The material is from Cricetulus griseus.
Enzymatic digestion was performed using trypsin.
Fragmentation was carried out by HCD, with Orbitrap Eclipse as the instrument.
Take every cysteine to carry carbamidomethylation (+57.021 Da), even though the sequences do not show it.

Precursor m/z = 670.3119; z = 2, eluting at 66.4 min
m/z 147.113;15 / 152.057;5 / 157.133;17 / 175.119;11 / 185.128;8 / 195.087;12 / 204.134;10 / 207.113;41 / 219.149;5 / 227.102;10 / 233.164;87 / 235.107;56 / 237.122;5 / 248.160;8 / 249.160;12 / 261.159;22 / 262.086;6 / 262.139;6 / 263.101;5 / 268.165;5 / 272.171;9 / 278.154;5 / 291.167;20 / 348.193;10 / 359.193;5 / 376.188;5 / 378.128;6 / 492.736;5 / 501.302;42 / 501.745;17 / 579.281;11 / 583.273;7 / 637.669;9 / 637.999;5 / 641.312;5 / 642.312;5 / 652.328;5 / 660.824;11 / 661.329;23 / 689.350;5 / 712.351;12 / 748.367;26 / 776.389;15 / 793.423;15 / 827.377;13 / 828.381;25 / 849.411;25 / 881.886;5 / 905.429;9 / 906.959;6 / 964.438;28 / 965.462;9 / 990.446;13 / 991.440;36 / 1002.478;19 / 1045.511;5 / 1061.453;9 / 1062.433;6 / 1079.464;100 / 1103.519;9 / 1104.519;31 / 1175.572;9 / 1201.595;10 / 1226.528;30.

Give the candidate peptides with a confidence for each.
IFDDTSCPLSGK (prob. 0.99)

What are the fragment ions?
147.113 (y1), 204.134 (y2), 233.164 (a2), 261.159 (b2), 263.101 (internal-FD), 291.167 (y3), 348.193 (a3), 376.188 (b3), 378.128 (internal-FDD), 501.302 (y5), 661.329 (y6), 748.367 (y7), 849.411 (y8), 964.438 (y9), 1061.453 (y10-H2O), 1062.433 (y10-NH3), 1079.464 (y10), 1226.528 (y11)
Likely also present: YALYDATYETK/2 at m/z 669.31, with 235.107 (b2), 248.160 (y2), 641.312 (y5), 712.351 (y6), 827.377 (y7), 990.446 (y8), 1103.519 (y9)